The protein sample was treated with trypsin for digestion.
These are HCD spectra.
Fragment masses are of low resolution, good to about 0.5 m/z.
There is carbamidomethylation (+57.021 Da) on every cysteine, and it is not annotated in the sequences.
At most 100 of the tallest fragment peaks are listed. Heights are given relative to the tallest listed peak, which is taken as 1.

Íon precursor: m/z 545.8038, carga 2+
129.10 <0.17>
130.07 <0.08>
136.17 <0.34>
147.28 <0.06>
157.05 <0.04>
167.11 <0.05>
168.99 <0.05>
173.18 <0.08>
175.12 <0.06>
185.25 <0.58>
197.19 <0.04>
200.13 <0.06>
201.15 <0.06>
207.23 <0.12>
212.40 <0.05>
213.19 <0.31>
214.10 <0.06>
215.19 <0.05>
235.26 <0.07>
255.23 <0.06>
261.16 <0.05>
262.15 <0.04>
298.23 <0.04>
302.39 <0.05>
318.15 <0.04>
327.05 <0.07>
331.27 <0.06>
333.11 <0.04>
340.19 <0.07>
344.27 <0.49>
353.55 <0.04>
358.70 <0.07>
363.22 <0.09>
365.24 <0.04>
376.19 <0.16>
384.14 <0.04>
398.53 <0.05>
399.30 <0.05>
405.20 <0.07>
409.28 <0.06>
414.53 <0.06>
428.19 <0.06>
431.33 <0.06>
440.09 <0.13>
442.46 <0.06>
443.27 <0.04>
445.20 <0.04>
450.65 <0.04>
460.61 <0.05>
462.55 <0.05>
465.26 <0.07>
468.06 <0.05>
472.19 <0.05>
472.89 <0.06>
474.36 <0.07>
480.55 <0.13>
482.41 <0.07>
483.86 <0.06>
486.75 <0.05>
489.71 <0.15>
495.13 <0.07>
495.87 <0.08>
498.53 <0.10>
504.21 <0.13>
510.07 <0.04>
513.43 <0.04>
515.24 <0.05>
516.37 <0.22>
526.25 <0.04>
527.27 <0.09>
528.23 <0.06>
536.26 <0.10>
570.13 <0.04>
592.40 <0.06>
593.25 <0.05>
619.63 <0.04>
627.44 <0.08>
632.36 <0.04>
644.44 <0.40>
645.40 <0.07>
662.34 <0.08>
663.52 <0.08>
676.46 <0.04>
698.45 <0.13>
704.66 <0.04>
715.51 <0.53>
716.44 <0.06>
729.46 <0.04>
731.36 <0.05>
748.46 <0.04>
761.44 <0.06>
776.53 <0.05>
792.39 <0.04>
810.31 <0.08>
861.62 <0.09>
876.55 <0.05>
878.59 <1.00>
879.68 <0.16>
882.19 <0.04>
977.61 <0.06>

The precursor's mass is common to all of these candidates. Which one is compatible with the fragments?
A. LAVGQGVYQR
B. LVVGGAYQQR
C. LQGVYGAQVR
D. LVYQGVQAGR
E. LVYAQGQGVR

The answer is E. Matching b and y ions: 6 for A, 8 for B, 6 for C, 10 for D and 12 for E.

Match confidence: very high
Fragment annotation: y1 at 175.12, y3 at 331.27, y5 at 516.37, y6 at 644.44, y7 at 715.51, y8 at 878.59, y8^2 at 440.09, y9 at 977.61, y9^2 at 489.71, b2 at 213.19, b3 at 376.19, b6 at 632.36, y6-NH3 at 627.44, y7-NH3 at 698.45, a2 at 185.25, imm(Y) at 136.17, y6+i at 645.40, y7+i at 716.44, y8+i at 879.68